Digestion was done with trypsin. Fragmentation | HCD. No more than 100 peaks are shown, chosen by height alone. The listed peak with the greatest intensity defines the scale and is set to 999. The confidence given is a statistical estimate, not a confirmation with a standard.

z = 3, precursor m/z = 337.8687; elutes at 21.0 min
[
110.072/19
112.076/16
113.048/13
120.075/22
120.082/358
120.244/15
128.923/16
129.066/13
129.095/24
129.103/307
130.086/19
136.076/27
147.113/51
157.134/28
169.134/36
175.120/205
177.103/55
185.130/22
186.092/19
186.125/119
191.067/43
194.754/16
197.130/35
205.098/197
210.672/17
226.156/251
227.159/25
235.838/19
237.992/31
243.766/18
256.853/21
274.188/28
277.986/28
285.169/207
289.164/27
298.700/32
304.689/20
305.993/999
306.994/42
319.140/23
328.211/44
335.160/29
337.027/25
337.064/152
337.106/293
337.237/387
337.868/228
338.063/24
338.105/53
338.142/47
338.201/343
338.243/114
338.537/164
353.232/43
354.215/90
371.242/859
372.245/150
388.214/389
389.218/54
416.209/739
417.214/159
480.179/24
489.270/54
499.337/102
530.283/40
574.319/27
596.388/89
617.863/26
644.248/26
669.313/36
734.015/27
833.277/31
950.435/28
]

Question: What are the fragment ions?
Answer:
ion	m/z
y3+	371.242
b4+	416.209
a4+	388.214
internal PK	226.156
precursor+++	337.868
b3+	285.169
y1+	175.120
b4+ 13C	417.214
y3+ 13C	372.245
y3++	186.125
y4+	499.337
y3-NH3+	354.215
y5+	596.388
a4+ 13C	389.218
y3-H2O+	353.232
internal PV-CO	169.134
internal PV	197.130
y5++	298.700
y2+	274.188
internal PK 13C	227.159
internal AG	129.066

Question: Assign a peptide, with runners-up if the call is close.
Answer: RAGMPKPVR, probability 99%

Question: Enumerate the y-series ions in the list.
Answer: y1, y2, y3, y4 and y5.

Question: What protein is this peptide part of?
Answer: Actin-related protein 10 (ACTR10, Q9NZ32), residues 45 to 53.

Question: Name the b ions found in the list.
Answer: b3 and b4.

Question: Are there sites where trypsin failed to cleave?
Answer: Yes, 1: after R1.